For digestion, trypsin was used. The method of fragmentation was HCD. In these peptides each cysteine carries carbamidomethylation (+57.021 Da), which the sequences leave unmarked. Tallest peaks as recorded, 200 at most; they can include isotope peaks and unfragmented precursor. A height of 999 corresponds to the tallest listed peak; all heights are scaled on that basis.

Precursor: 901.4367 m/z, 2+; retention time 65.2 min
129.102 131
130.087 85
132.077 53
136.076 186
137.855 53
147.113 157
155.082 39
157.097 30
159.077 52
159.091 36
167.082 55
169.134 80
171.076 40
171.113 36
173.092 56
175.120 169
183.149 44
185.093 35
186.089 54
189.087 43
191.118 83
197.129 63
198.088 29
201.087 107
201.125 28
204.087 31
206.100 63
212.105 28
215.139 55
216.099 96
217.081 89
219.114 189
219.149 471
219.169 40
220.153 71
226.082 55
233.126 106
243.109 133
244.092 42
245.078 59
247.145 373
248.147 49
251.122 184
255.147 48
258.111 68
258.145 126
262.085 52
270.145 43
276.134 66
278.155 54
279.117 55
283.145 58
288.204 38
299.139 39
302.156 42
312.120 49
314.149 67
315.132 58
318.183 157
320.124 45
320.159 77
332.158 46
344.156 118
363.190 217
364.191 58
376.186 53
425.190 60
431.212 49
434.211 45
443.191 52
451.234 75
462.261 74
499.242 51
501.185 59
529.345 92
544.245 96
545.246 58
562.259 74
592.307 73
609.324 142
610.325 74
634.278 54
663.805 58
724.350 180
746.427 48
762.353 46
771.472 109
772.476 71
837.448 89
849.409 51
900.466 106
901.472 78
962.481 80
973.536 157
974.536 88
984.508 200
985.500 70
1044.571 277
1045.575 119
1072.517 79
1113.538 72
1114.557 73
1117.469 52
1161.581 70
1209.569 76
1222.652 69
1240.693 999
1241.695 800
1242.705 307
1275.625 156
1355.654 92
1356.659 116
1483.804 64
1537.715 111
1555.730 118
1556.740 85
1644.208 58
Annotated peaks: 147.11 [y1], 363.19 [y3], 462.26 [y4], 609.32 [y5], 724.35 [y6], 837.45 [y7], 984.51 [y8], 1113.54 [y9], 1355.65 [y11], 1555.73 [y13], 247.15 [b2], 318.18 [b3], 129.10 [y1-18], 130.09 [y1-17], 258.15 [y2-18], 592.31 [y5-17], 1537.72 [y13-18], 544.25 [b5-17], 219.15 [a2], 315.13 [int. AEN], 376.19 [int. FLD], 443.19 [int. AENQ], 220.15 [a2 M+1], 248.15 [b2 M+1], 364.19 [y3 M+1], 545.25 [b5-17 M+1], 610.33 [y5 M+1], 1356.66 [y11 M+1], 1556.74 [y13 M+1]
Top candidate: FVAENQEFLDFVSEK
Certainty: very strong, 99%
Modifications: none
Mass error: +1.0 ppm
Measured neutral mass: 1800.859 Da
Residues whose order the peaks leave open: F1-V2, N5-Q6, S13-E14